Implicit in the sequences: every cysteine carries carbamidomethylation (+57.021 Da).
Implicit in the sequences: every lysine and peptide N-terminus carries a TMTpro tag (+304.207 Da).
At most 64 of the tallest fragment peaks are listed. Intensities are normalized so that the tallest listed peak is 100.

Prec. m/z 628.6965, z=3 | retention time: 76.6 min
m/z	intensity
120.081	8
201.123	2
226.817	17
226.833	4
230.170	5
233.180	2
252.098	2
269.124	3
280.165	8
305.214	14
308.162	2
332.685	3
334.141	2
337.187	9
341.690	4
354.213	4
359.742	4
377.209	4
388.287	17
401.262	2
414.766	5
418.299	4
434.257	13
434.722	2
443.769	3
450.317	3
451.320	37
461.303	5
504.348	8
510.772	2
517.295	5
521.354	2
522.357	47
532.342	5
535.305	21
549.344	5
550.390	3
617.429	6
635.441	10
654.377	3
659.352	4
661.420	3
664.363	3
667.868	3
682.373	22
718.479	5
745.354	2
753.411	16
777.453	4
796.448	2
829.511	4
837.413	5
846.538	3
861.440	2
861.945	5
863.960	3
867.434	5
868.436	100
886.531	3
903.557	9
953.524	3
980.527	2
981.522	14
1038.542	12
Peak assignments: y1 +K = 451.320; y2 +A = 522.357; y3 +L = 635.441; y4 +T(-18.01) = 718.479; y4²⁺ = 359.742; y5 +Q = 846.538; y6 +G = 903.557; b1 +E = 434.257; b2 +T = 535.305; b3 +F = 682.373; b4 +A = 753.411; b5 +D = 868.436; b6 +I = 981.522; b7 +G = 1038.542; y2-H2O = 504.348; y3-H2O = 617.429; y5-NH3 = 829.511; y5-H2O²⁺ = 414.766; y6-NH3 = 886.531; y6-NH3²⁺ = 443.769; b2-H2O = 517.295; b3-H2O = 664.363; a3 = 654.377; a6 = 953.524; internal GQT(-18.01) = 269.124; internal FAD = 334.141; F immonium = 120.081; cleaved tag = 305.214
Candidates, best first:
1. ETFADIGQT(-18.01)LAK (confidence 90%)
Elemental formula: C73[13C]14H140N16[15N]4O25 | Share of listed intensity explained: 71% | Residues whose order the peaks leave open: none

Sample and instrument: Digestion protease: trypsin. The measurements were made on Orbitrap Fusion Lumos.